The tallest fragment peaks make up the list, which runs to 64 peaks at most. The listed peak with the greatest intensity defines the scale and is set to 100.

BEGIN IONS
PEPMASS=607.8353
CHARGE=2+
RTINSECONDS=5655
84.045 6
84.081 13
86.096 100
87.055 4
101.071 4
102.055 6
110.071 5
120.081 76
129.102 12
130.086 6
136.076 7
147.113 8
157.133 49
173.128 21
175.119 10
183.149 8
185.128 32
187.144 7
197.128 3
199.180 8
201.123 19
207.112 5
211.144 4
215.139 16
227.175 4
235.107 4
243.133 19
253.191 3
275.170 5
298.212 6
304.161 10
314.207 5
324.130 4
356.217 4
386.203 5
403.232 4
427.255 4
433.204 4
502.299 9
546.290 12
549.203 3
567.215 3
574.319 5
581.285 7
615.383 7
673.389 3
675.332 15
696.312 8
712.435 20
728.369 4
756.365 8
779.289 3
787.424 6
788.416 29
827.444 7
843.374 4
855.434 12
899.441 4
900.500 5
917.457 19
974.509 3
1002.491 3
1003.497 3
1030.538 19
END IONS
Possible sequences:
  AIIELELEER (prob. 50%)
  AILELELEER (prob. 50%)
Mass alone cannot separate the I and L versions.
Neutral mass: 1213.656 Da
Fragment annotation, assuming the first: 84.05 imm(E-18), 86.10 imm(L/I), 102.06 imm(E), 157.13 a(2), 175.12 y(1), 185.13 b(2), 199.18 internal II-28, 215.14 internal IE-28, 227.18 internal II, 243.13 internal IE, 298.21 b(3), 304.16 y(2), 356.22 internal IIE, 427.26 b(4), 433.20 y(3), 546.29 y(4), 675.33 y(5), 788.42 y(6), 899.44 y(7)-18, 917.46 y(7), 1030.54 y(8)

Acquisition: Sample conditions: organism: Helicobacter pylori. enzyme=trypsin.